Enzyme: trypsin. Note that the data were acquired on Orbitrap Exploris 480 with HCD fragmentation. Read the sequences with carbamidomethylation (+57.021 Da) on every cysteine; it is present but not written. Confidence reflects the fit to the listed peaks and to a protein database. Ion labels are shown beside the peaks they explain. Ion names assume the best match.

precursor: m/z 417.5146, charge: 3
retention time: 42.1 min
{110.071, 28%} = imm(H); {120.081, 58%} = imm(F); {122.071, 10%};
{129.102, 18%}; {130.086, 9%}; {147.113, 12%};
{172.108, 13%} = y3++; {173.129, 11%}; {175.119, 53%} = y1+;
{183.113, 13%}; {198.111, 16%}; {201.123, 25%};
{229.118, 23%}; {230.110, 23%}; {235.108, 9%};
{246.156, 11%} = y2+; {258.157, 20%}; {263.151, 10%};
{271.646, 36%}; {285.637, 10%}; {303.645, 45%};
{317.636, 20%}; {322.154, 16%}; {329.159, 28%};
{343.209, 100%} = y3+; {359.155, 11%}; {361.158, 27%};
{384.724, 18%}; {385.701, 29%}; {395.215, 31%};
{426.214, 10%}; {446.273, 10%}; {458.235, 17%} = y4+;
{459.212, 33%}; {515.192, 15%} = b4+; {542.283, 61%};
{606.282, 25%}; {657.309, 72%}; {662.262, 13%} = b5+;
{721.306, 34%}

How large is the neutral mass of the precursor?
Neutral mass = 3 × (m/z − 1.00728) = 1249.522 Da.

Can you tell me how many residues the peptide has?
Length: 10 residues.

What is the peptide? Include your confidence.
TEHM(+15.99)FMDPAR (confidence 98%)

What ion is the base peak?
Assignment for m/z 343.209: y3+, i.e. the last 3 residues (PAR), charge 1+.

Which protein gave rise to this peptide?
Pyruvate, phosphate dikinase (GQ588_03370, A0A857DGC1), residues 561 to 570.

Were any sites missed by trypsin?
Missed cleavages: none.

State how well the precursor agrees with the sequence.
A theoretical m/z of 417.5146 puts the error at 0.0 ppm.